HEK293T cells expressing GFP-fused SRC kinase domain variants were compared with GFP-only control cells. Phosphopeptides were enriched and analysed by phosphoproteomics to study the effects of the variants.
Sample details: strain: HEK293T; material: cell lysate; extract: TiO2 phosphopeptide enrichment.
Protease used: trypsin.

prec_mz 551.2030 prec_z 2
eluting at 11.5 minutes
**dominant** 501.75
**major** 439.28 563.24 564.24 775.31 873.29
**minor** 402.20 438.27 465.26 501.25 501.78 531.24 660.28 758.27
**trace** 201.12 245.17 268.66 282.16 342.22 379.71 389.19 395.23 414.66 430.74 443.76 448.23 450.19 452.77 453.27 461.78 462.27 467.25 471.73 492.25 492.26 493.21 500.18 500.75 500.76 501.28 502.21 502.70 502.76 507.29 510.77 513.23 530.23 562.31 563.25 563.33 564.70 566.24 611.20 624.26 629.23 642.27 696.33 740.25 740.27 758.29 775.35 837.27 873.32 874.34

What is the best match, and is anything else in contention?
1. DLDEEGS[+79.9663]EK | secure

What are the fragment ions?
- y4-H3PO4, 402.20
- y4, 500.18
- precursor-H3PO4++, 502.21
- y5-H3PO4, 531.24
- y5-H2O, 611.20
- y5, 629.23
- y6-H3PO4, 660.28
- y6-H2O, 740.25
- y6, 758.27
- y7-H3PO4, 775.31
- y7, 873.29

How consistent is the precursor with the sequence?
Calculated m/z: 551.2028; error: +0.3 ppm.

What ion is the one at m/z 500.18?
Ion: y4. m/z: 500.18. Corresponds to the last 4 residues (GSEK), charge 1+.

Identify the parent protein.
17S U2 SnRNP complex component HTATSF1 (HTATSF1, O43719), residues 573 to 581.

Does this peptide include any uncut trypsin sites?
No.